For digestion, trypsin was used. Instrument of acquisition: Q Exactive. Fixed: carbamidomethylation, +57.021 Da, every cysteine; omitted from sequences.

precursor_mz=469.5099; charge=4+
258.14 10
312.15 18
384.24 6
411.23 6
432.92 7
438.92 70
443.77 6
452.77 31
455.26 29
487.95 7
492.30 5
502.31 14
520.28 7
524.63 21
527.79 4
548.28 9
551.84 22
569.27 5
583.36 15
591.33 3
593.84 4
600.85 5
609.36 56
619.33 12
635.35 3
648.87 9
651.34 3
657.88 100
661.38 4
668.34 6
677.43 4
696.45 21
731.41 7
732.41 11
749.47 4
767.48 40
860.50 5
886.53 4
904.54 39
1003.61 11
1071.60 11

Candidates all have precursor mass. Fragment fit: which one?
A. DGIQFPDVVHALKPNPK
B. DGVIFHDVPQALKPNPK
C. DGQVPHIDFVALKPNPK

Chosen: A (DGIQFPDVVHALKPNPK). b and y ion matches: 15 for A, 5 for B and 5 for C.

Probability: 0.99
Ion assignments: {"384.24": "y7^2+", "411.23": "internal PDVV", "438.92": "y12^3+", "452.77": "y8^2+", "455.26": "y4", "487.95": "y13^3+", "502.31": "y9^2+", "548.28": "internal PDVVH", "551.84": "y10^2+", "583.36": "y5", "600.85": "y11-NH3^2+", "609.36": "y11^2+", "648.87": "y12-H2O^2+", "657.88": "y12^2+", "696.45": "y6", "731.41": "y13^2+", "767.48": "y7", "904.54": "y8", "1003.61": "y9"}